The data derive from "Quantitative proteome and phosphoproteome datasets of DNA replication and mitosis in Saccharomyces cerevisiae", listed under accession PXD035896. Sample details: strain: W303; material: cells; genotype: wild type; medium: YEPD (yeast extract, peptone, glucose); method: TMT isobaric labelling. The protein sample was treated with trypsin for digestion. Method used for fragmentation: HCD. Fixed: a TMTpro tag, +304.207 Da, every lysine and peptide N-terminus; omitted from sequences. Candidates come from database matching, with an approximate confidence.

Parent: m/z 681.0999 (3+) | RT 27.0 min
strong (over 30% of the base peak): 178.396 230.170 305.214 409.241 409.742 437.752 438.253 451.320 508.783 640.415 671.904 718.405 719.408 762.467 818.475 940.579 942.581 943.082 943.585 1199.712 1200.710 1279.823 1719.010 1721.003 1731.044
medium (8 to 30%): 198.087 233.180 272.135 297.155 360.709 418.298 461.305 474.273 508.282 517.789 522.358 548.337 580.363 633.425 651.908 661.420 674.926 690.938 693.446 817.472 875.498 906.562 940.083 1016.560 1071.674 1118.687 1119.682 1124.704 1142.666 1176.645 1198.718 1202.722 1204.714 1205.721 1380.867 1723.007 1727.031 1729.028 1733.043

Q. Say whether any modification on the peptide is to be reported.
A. No, nothing to report.

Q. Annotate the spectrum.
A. 451.320 y1; 580.363 y2; 693.446 y3; 1279.823 y6; 640.415 y6^2+; 1380.867 y7; 690.938 y7^2+; 461.305 b2; 548.337 b3; 661.420 b4; 762.467 b5; 674.926 b8^2+; 633.425 a4; 305.214 whole tag

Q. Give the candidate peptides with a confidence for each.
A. GVSITPGKIEK 99%

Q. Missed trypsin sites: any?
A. Cleavage was missed after K8, for a total of 1.